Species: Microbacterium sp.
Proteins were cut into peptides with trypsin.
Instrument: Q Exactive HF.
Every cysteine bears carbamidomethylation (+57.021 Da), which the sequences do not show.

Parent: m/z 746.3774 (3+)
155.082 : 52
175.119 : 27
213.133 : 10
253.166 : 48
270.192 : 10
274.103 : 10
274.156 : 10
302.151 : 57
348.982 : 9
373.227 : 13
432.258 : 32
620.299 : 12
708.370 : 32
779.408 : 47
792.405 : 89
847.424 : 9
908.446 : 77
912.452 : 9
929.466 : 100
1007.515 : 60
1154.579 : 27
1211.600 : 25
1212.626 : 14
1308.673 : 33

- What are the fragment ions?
  175.119: y1, 432.258: y4, 708.370: y6, 779.408: y7, 908.446: y8, 1007.515: y9, 1154.579: y10, 1211.600: y11, 1308.673: y12, 270.192: b2, 792.405: b6, 929.466: b7, 253.166: b2-NH3, 912.452: b7-NH3, 155.082: int(PG), 302.151: int(PGF)

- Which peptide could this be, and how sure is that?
  IRPFYDHPGFVEAFETGVR
Match probability: 0.99